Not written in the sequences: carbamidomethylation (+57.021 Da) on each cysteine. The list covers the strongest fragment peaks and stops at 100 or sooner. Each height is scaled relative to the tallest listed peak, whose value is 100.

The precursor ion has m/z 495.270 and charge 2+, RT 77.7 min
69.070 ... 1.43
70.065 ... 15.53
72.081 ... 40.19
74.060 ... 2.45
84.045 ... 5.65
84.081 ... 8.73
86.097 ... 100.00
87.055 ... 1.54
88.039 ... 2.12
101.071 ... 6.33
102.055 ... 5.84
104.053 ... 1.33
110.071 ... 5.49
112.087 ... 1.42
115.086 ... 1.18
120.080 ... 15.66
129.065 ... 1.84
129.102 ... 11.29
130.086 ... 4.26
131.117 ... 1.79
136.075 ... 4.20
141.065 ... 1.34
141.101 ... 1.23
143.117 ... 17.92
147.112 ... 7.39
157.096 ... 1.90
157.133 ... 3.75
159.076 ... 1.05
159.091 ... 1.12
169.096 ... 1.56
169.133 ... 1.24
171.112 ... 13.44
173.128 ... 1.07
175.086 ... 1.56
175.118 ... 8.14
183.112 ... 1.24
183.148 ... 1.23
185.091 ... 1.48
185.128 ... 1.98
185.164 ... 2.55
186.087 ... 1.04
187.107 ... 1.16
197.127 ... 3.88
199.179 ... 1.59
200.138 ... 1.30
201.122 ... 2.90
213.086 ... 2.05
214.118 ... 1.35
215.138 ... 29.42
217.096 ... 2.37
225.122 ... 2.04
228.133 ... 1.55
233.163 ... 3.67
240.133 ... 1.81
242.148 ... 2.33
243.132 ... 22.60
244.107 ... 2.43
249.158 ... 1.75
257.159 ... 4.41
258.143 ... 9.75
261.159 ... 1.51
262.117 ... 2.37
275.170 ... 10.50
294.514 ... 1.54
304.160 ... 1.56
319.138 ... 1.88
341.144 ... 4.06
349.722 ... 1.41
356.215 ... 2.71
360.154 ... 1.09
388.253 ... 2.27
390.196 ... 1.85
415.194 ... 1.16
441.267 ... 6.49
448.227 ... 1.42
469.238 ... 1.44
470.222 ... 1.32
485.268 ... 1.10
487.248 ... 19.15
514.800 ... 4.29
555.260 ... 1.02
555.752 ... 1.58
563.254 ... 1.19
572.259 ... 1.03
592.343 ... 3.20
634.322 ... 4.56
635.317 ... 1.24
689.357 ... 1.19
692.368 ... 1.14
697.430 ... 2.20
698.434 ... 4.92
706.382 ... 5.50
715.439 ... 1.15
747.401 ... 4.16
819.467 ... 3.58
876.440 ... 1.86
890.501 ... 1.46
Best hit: LELFPDQK
Probability: 0.99
Alternatives: -
Chemical formula: C46H72N10O14 | Explained intensity: 60% | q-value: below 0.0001 | Protein match: EKC/KEOPS complex subunit TPRKB (tprkb, A0A671YSS6) | Position in protein: 67-74 | Measured neutral mass: 988.525 Da | Order taken from the database: none
Explained peaks: imm L/I (86.097), a2+ (215.138), b2+ (243.132), y4+ (487.248), imm F (120.080), imm P (70.065), y1-H2O+ (129.102), y2+ (275.170), y2-NH3+ (258.143), imm K-NH3 (84.081), y1+ (147.112), imm Q (101.071), imm E (102.055), imm E-H2O (84.045), y5+ (634.322), y2-H2O+ (257.159), y1-NH3+ (130.086), y6+ (747.401), PDQ internal (341.144), LF-CO internal (233.163), b3+ (356.215), imm D (88.039), PD internal (213.086), b2-H2O+ (225.122), y7+ (876.440), y3+ (390.196), LF internal (261.159), PD-CO internal (185.091), y4-H2O+ (469.238), y4-NH3+ (470.222), b4-H2O+ (485.268), FPD internal (360.154)
Probable co-eluting peptide: VALNGFLQK [z=2] - b2+ (171.112), y3+ (388.253), y5+ (592.343), y6+ (706.382), y7+ (819.467), y8+ (890.501)

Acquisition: This one is from Sparus aurata. Recorded for this sample: material: skin mucus; treatment: repeated net-handling. The peptides come from proteins digested with trypsin. The experiment used Q Exactive as its mass spectrometer.